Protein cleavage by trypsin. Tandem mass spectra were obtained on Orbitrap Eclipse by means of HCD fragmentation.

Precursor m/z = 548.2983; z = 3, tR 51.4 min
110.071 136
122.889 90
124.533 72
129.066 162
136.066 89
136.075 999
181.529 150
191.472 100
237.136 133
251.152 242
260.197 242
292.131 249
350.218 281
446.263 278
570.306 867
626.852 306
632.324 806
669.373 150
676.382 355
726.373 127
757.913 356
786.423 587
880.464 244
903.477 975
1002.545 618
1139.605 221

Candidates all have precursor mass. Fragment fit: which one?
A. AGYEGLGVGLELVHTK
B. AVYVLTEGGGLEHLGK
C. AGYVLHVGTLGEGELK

Option C, AGYVLHVGTLGEGELK. The matched b and y ions number 5 for A, 1 for B and 13 for C.

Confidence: firm
Peak assignments: 136.075 = imm. Y, 903.477 = y9, 570.306 = y11^2, 632.324 = y6, 1002.545 = y10, 786.423 = y15^2, 757.913 = y14^2, 676.382 = y13^2, 626.852 = y12^2, 350.218 = VLH internal, 446.263 = y4, 292.131 = b3, 880.464 = b9-H2O, 251.152 = LH internal, 260.197 = y2, 1139.605 = y11, 129.066 = b2, 110.071 = imm. H, 237.136 = HV internal